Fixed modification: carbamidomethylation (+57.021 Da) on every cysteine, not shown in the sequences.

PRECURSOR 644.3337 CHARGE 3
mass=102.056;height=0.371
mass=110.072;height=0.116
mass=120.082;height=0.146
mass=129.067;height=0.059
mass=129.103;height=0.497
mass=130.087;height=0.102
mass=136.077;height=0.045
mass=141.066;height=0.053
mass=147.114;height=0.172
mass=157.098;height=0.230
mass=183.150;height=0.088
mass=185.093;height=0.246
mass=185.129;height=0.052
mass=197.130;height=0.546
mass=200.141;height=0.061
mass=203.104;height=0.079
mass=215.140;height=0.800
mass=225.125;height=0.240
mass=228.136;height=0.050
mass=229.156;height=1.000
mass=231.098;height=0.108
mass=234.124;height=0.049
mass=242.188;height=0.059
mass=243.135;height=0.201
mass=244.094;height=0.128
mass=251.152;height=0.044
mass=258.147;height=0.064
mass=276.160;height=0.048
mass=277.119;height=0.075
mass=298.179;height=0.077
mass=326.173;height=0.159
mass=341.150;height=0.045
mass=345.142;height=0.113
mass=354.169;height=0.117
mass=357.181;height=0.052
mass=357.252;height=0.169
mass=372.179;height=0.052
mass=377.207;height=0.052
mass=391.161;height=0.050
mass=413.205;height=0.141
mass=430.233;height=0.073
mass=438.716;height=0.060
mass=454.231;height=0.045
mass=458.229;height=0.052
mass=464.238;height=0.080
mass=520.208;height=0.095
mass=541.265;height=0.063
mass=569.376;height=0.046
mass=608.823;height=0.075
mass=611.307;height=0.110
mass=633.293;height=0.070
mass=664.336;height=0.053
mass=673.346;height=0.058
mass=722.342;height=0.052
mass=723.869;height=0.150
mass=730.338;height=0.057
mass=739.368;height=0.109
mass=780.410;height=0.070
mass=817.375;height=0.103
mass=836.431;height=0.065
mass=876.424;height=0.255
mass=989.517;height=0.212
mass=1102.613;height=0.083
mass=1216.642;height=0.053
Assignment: ELELTENLLHQFSTEK (50%); EIELTENLLHQFSTEK (50%)
Matched peaks, taking the likeliest candidate:
mass=102.056;height=0.371 (a(1))
mass=110.072;height=0.116 (Imm-H)
mass=120.082;height=0.146 (Imm-F)
mass=129.067;height=0.059 (unknown)
mass=129.103;height=0.497 (y(1)-18)
mass=130.087;height=0.102 (y(1)-17)
mass=136.077;height=0.045 (unknown)
mass=141.066;height=0.053 (unknown)
mass=147.114;height=0.172 (y(1))
mass=157.098;height=0.230 (unknown)
mass=183.150;height=0.088 (unknown)
mass=185.093;height=0.246 (unknown)
mass=185.129;height=0.052 (unknown)
mass=197.130;height=0.546 (unknown)
mass=200.141;height=0.061 (internal NL-28)
mass=203.104;height=0.079 (internal TE-28)
mass=215.140;height=0.800 (a(2))
mass=225.125;height=0.240 (b(2)-18)
mass=228.136;height=0.050 (internal NL)
mass=229.156;height=1.000 (unknown)
mass=231.098;height=0.108 (internal TE)
mass=234.124;height=0.049 (unknown)
mass=242.188;height=0.059 (unknown)
mass=243.135;height=0.201 (b(2))
mass=244.094;height=0.128 (internal EN)
mass=251.152;height=0.044 (internal LH)
mass=258.147;height=0.064 (y(2)-18)
mass=276.160;height=0.048 (y(2))
mass=277.119;height=0.075 (unknown)
mass=298.179;height=0.077 (unknown)
mass=326.173;height=0.159 (unknown)
mass=341.150;height=0.045 (unknown)
mass=345.142;height=0.113 (internal TEN)
mass=354.169;height=0.117 (b(3)-18)
mass=357.181;height=0.052 (internal ENL)
mass=357.252;height=0.169 (unknown)
mass=372.179;height=0.052 (b(3))
mass=377.207;height=0.052 (y(3))
mass=391.161;height=0.050 (unknown)
mass=413.205;height=0.141 (unknown)
mass=430.233;height=0.073 (unknown)
mass=438.716;height=0.060 (y(7)^2)
mass=454.231;height=0.045 (unknown)
mass=458.229;height=0.052 (internal LTEN)
mass=464.238;height=0.080 (y(4))
mass=520.208;height=0.095 (unknown)
mass=541.265;height=0.063 (unknown)
mass=569.376;height=0.046 (unknown)
mass=608.823;height=0.075 (y(10)^2)
mass=611.307;height=0.110 (y(5))
mass=633.293;height=0.070 (unknown)
mass=664.336;height=0.053 (y(11)-18^2)
mass=673.346;height=0.058 (y(11)^2)
mass=722.342;height=0.052 (y(6)-17)
mass=723.869;height=0.150 (y(12)^2)
mass=730.338;height=0.057 (unknown)
mass=739.368;height=0.109 (y(6))
mass=780.410;height=0.070 (y(13)^2)
mass=817.375;height=0.103 (unknown)
mass=836.431;height=0.065 (unknown)
mass=876.424;height=0.255 (y(7))
mass=989.517;height=0.212 (y(8))
mass=1102.613;height=0.083 (unknown)
mass=1216.642;height=0.053 (y(10))

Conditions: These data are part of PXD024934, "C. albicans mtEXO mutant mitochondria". The material is from Candida albicans. The sample: material: isolated mitochondria; extract: FASP trypsin digest. Proteolytic enzyme: trypsin. Spectra from LTQ Orbitrap Elite, fragmentation method HCD.